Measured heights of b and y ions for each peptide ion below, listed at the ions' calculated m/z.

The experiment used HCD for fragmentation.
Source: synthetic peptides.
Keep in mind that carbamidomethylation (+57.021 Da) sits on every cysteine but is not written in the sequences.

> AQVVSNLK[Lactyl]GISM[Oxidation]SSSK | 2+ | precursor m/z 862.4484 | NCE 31
m/z: 147.113 Int.: 3 <y1>; m/z: 200.103 Int.: 100 <b2>; m/z: 234.145 Int.: 4 <y2>; m/z: 299.171 Int.: 70 <b3>; m/z: 321.177 Int.: 4 <y3>;
m/z: 398.240 Int.: 10 <b4>; m/z: 408.209 Int.: 9 <y4>; m/z: 485.272 Int.: 3 <b5>; m/z: 506.753 Int.: 1 <y9^2>; m/z: 555.244 Int.: 9 <y5>;
m/z: 563.295 Int.: 1 <y10^2>; m/z: 585.330 Int.: 2 <b11^2>; m/z: 599.315 Int.: 2 <b6>; m/z: 620.316 Int.: 1 <y11^2>; m/z: 642.276 Int.: 30 <y6>;
m/z: 663.832 Int.: 1 <y12^2>; m/z: 712.399 Int.: 9 <b7>; m/z: 745.880 Int.: 1 <b14^2>; m/z: 755.360 Int.: 5 <y7>; m/z: 812.382 Int.: 38 <y8>;
m/z: 912.515 Int.: 3 <b8>; m/z: 1012.498 Int.: 22 <y9>; m/z: 1082.620 Int.: 1 <b10>; m/z: 1125.582 Int.: 8 <y10>; m/z: 1169.652 Int.: 1 <b11>;
m/z: 1239.625 Int.: 6 <y11>; m/z: 1316.688 Int.: 1 <b12>; m/z: 1326.657 Int.: 27 <y12>; m/z: 1425.725 Int.: 12 <y13>; m/z: 1490.752 Int.: 1 <b14>;
m/z: 1524.794 Int.: 3 <y14>

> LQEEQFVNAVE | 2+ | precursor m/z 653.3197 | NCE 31
m/z: 148.060 Int.: 86 <y1>; m/z: 242.150 Int.: 100 <b2>; m/z: 247.129 Int.: 93 <y2>; m/z: 371.193 Int.: 28 <b3>; m/z: 500.235 Int.: 30 <b4>;
m/z: 531.277 Int.: 17 <y5>; m/z: 628.294 Int.: 20 <b5>; m/z: 775.362 Int.: 79 <b6>; m/z: 874.430 Int.: 34 <b7>; m/z: 988.473 Int.: 32 <b8>;
m/z: 1059.510 Int.: 34 <b9>; m/z: 1064.490 Int.: 29 <y9>; m/z: 1158.579 Int.: 4 <b10>

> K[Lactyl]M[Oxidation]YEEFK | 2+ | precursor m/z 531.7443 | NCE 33
m/z: 147.113 Int.: 100 <y1>; m/z: 294.181 Int.: 64 <y2>; m/z: 423.224 Int.: 30 <y3>; m/z: 552.266 Int.: 29 <y4>

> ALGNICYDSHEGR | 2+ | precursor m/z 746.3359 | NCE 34
m/z: 175.119 Int.: 7 <y1>; m/z: 185.128 Int.: 32 <b2>; m/z: 232.140 Int.: 24 <y2>; m/z: 242.150 Int.: 10 <b3>; m/z: 356.193 Int.: 21 <b4>;
m/z: 361.183 Int.: 13 <y3>; m/z: 469.277 Int.: 7 <b5>; m/z: 498.242 Int.: 11 <y4>; m/z: 512.201 Int.: 13 <y8^2>; m/z: 568.743 Int.: 7 <y9^2>;
m/z: 585.274 Int.: 48 <y5>; m/z: 654.275 Int.: 7 <y11^2>; m/z: 700.301 Int.: 28 <y6>; m/z: 710.817 Int.: 2 <y12^2>; m/z: 863.364 Int.: 51 <y7>;
m/z: 1023.395 Int.: 100 <y8>; m/z: 1136.479 Int.: 22 <y9>; m/z: 1250.522 Int.: 4 <y10>; m/z: 1307.543 Int.: 24 <y11>

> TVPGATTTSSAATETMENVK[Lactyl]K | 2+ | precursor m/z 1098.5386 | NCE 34
m/z: 147.113 Int.: 61 <y1>; m/z: 201.123 Int.: 23 <b2>; m/z: 347.229 Int.: 100 <y2>; m/z: 560.340 Int.: 30 <y4>; m/z: 820.423 Int.: 39 <y6>;
m/z: 903.442 Int.: 27 <b10>; m/z: 998.481 Int.: 31 <y19^2>; m/z: 1151.561 Int.: 38 <y9>; m/z: 1222.598 Int.: 34 <y10>; m/z: 1293.635 Int.: 34 <y11>;
m/z: 1380.667 Int.: 58 <y12>; m/z: 1467.700 Int.: 31 <y13>

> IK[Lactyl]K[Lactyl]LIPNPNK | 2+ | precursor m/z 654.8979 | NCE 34
m/z: 147.113 Int.: 1 <y1>; m/z: 314.207 Int.: 35 <b2>; m/z: 514.324 Int.: 54 <b3>; m/z: 569.304 Int.: 53 <y5>; m/z: 627.408 Int.: 14 <b4>;
m/z: 682.388 Int.: 77 <y6>; m/z: 740.492 Int.: 3 <b5>; m/z: 795.472 Int.: 65 <y7>; m/z: 995.588 Int.: 100 <y8>

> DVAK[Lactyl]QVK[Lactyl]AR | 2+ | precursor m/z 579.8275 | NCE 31
m/z: 175.119 Int.: 19 <y1>; m/z: 215.103 Int.: 48 <b2>; m/z: 246.156 Int.: 22 <y2>; m/z: 286.140 Int.: 13 <b3>; m/z: 337.203 Int.: 1 <y5^2>;
m/z: 437.261 Int.: 14 <y6^2>; m/z: 446.272 Int.: 36 <y3>; m/z: 472.780 Int.: 10 <y7^2>; m/z: 486.256 Int.: 8 <b4>; m/z: 545.341 Int.: 42 <y4>;
m/z: 614.314 Int.: 2 <b5>; m/z: 673.399 Int.: 100 <y5>; m/z: 713.383 Int.: 1 <b6>; m/z: 873.515 Int.: 44 <y6>; m/z: 913.499 Int.: 1 <b7>;
m/z: 944.552 Int.: 54 <y7>; m/z: 984.536 Int.: 1 <b8>

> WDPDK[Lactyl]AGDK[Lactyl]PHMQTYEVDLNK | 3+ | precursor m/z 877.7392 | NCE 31
m/z: 147.113 Int.: 54 <y1>; m/z: 261.156 Int.: 100 <y2>; m/z: 302.114 Int.: 65 <b2>; m/z: 359.193 Int.: 3 <y6^2>; m/z: 374.240 Int.: 48 <y3>;
m/z: 393.177 Int.: 17 <b6^2>; m/z: 489.267 Int.: 34 <y4>; m/z: 514.193 Int.: 6 <b4>; m/z: 555.277 Int.: 2 <y9^2>; m/z: 588.335 Int.: 23 <y5>;
m/z: 689.327 Int.: 28 <y11^2>; m/z: 714.309 Int.: 22 <b5>; m/z: 717.378 Int.: 23 <y6>; m/z: 737.853 Int.: 31 <y12^2>; m/z: 785.346 Int.: 14 <b6>;
m/z: 837.911 Int.: 20 <y13^2>; m/z: 880.441 Int.: 20 <y7>; m/z: 895.425 Int.: 5 <y14^2>; m/z: 923.936 Int.: 61 <y15^2>; m/z: 957.395 Int.: 4 <b8>;
m/z: 959.454 Int.: 94 <y16^2>; m/z: 981.489 Int.: 10 <y8>; m/z: 1022.441 Int.: 5 <b16^2>; m/z: 1059.512 Int.: 23 <y17^2>; m/z: 1071.975 Int.: 3 <b17^2>;
m/z: 1109.547 Int.: 15 <y9>; m/z: 1117.026 Int.: 2 <y18^2>; m/z: 1165.552 Int.: 68 <y19^2>; m/z: 1240.588 Int.: 30 <y10>; m/z: 1377.647 Int.: 7 <y11>;
m/z: 1474.699 Int.: 18 <y12>; m/z: 1674.816 Int.: 4 <y13>; m/z: 1917.901 Int.: 2 <y16>

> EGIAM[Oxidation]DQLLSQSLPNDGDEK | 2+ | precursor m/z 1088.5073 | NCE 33
m/z: 147.113 Int.: 5 <y1>; m/z: 187.071 Int.: 5 <b2>; m/z: 276.155 Int.: 6 <y2>; m/z: 300.155 Int.: 5 <b3>; m/z: 448.204 Int.: 18 <y4>;
m/z: 563.231 Int.: 11 <y5>; m/z: 677.274 Int.: 7 <y6>; m/z: 761.313 Int.: 4 <b7>; m/z: 774.326 Int.: 100 <y7>; m/z: 874.398 Int.: 3 <b8>;
m/z: 887.411 Int.: 6 <y8>; m/z: 974.443 Int.: 17 <y9>; m/z: 987.482 Int.: 3 <b9>; m/z: 1189.533 Int.: 18 <y11>; m/z: 1302.617 Int.: 12 <y12>;
m/z: 1415.701 Int.: 4 <y13>

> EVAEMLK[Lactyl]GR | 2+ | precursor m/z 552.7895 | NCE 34
m/z: 175.119 Int.: 63 <y1>; m/z: 229.118 Int.: 21 <b2>; m/z: 232.140 Int.: 29 <y2>; m/z: 432.257 Int.: 34 <y3>; m/z: 545.341 Int.: 54 <y4>;
m/z: 676.381 Int.: 66 <y5>; m/z: 805.424 Int.: 35 <y6>; m/z: 876.461 Int.: 100 <y7>; m/z: 975.529 Int.: 6 <y8>

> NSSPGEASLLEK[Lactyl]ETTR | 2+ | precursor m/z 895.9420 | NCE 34
m/z: 175.119 Int.: 100 <y1>; m/z: 202.082 Int.: 66 <b2>; m/z: 377.214 Int.: 16 <y3>; m/z: 506.257 Int.: 17 <y4>; m/z: 706.373 Int.: 39 <y5>;
m/z: 835.416 Int.: 63 <y6>; m/z: 948.500 Int.: 78 <y7>; m/z: 1061.584 Int.: 28 <y8>; m/z: 1148.616 Int.: 66 <y9>; m/z: 1219.653 Int.: 38 <y10>;
m/z: 1502.770 Int.: 19 <y13>

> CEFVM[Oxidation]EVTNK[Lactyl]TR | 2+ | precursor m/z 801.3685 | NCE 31
m/z: 175.119 Int.: 100 <y1>; m/z: 276.167 Int.: 4 <y2>; m/z: 460.246 Int.: 2 <y7^2>; m/z: 476.283 Int.: 4 <y3>; m/z: 533.763 Int.: 4 <y8^2>;
m/z: 590.326 Int.: 2 <y4>; m/z: 691.373 Int.: 31 <y5>; m/z: 790.442 Int.: 12 <y6>; m/z: 812.295 Int.: 2 <b6>; m/z: 919.484 Int.: 22 <y7>;
m/z: 1066.520 Int.: 21 <y8>; m/z: 1165.588 Int.: 12 <y9>; m/z: 1312.657 Int.: 3 <y10>

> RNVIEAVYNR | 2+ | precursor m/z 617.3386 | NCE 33
m/z: 175.119 Int.: 100 <y1>; m/z: 271.151 Int.: 7 <b2>; m/z: 289.162 Int.: 5 <y2>; m/z: 370.220 Int.: 5 <b3>; m/z: 483.304 Int.: 6 <b4>;
m/z: 612.346 Int.: 22 <b5>; m/z: 622.331 Int.: 32 <y5>; m/z: 683.383 Int.: 23 <b6>; m/z: 751.373 Int.: 16 <y6>; m/z: 782.452 Int.: 44 <b7>;
m/z: 864.457 Int.: 17 <y7>; m/z: 945.515 Int.: 18 <b8>; m/z: 963.526 Int.: 13 <y8>; m/z: 1059.558 Int.: 29 <b9>; m/z: 1077.569 Int.: 52 <y9>